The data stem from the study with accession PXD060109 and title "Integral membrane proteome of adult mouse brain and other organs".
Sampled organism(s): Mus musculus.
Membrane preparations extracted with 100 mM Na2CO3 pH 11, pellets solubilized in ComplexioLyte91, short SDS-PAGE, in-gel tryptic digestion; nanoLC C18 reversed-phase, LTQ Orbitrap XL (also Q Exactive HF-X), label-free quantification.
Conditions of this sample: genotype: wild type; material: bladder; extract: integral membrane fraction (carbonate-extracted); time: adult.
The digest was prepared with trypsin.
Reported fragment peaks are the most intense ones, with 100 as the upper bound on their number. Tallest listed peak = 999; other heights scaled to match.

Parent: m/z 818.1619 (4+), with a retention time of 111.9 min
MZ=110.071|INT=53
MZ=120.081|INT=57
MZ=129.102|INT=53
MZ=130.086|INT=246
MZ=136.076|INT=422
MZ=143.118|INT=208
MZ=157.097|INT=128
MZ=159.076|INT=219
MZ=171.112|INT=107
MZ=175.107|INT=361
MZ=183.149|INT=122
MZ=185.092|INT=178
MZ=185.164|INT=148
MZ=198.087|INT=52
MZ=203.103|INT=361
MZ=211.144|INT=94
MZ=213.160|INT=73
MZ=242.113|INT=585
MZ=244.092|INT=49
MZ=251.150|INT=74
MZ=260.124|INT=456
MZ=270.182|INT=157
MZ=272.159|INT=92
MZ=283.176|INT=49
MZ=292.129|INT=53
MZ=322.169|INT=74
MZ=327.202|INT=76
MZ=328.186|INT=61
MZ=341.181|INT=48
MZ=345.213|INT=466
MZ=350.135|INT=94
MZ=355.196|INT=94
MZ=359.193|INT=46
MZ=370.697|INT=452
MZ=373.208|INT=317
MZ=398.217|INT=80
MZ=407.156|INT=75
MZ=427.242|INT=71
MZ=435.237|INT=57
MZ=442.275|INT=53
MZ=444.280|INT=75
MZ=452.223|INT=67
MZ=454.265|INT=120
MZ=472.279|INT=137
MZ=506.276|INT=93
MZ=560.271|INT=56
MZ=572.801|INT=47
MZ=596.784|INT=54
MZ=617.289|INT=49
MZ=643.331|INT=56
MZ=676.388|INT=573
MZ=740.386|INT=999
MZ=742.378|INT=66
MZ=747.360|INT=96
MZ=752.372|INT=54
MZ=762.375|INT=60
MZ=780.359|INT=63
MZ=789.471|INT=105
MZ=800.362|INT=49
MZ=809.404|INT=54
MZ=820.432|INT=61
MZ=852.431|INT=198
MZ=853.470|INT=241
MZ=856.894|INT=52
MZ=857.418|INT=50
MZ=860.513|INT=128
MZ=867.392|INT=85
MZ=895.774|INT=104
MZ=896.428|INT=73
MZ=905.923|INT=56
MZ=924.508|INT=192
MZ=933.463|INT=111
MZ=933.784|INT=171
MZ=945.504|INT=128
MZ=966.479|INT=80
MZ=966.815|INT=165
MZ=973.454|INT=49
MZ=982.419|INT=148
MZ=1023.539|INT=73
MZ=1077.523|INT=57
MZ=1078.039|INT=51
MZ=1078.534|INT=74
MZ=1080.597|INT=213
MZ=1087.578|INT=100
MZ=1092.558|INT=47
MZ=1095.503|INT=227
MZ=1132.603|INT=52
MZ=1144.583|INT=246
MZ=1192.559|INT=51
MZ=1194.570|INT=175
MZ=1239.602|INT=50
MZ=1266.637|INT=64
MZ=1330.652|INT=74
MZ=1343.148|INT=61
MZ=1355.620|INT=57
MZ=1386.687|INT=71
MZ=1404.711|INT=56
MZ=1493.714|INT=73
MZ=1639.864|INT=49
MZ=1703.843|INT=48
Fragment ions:
m/z 435.237: y3
m/z 506.276: y4
m/z 643.331: y5
m/z 322.169: y5++
m/z 740.386: y6
m/z 370.697: y6++
m/z 853.470: y7
m/z 427.242: y7++
m/z 924.508: y8
m/z 1087.578: y9
m/z 1144.583: y10
m/z 572.801: y10++
m/z 1330.652: y11
m/z 1493.714: y12
m/z 747.360: y12++
m/z 1703.843: y14
m/z 852.431: y14++
m/z 1078.039: y18++
m/z 809.404: y21+++
m/z 857.418: y23+++
m/z 1343.148: y24++
m/z 895.774: y24+++
m/z 933.463: y25+++
m/z 966.479: y26+++
m/z 203.103: b2
m/z 260.124: b3
m/z 373.208: b4
m/z 472.279: b5
m/z 442.275: y4-CH4SO
m/z 676.388: y6-CH4SO
m/z 789.471: y7-CH4SO
m/z 860.513: y8-CH4SO
m/z 1080.597: y10-CH4SO
m/z 1639.864: y14-CH4SO
m/z 820.432: y14-CH4SO++
m/z 185.092: b2-H2O
m/z 242.113: b3-H2O
m/z 355.196: b4-H2O
m/z 454.265: b5-H2O
m/z 175.107: a2
m/z 345.213: a4
m/z 444.280: a5
m/z 129.102: int(GV-CO)
m/z 143.118: int(GI-CO)
m/z 157.097: int(GV)
m/z 159.076: int(TG)
m/z 171.112: int(GI)
m/z 183.149: int(PI-CO)
m/z 185.164: int(IV-CO)
m/z 211.144: int(PI)
m/z 213.160: int(IV)
m/z 244.092: int(E[Carbamidomethyl]G)
m/z 270.182: int(GIV)
m/z 272.159: int(TGI)
m/z 292.129: int(GYA)
m/z 328.186: int(VLD)
m/z 350.135: int(YE[Carbamidomethyl])
m/z 407.156: int(YE[Carbamidomethyl]G)
m/z 452.223: int(VTHN)
m/z 560.271: int(PIYE[Carbamidomethyl])
m/z 617.289: int(PIYE[Carbamidomethyl]G)
m/z 780.359: int(PIYE[Carbamidomethyl]GY)
m/z 110.071: imm(H)
m/z 136.076: imm(Y)
m/z 966.815: y26+++ M+1
m/z 1078.534: y18++ M+1
Leading candidate: TTGIVLDSGDGVTHNVPIYE[Carbamidomethyl]GYALPHAIM[Oxidation]R (prob. 0.90)
PTMs: carbamidomethylation on E20 and oxidation on M29; Molecular formula: C144H225N39O46S; Mass error: -0.1 ppm; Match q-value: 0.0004; Observed mass: 3268.618 Da; Stretches of unproven order: S8-G9, D10-V12, T13-V16, P17-I18, I28-R30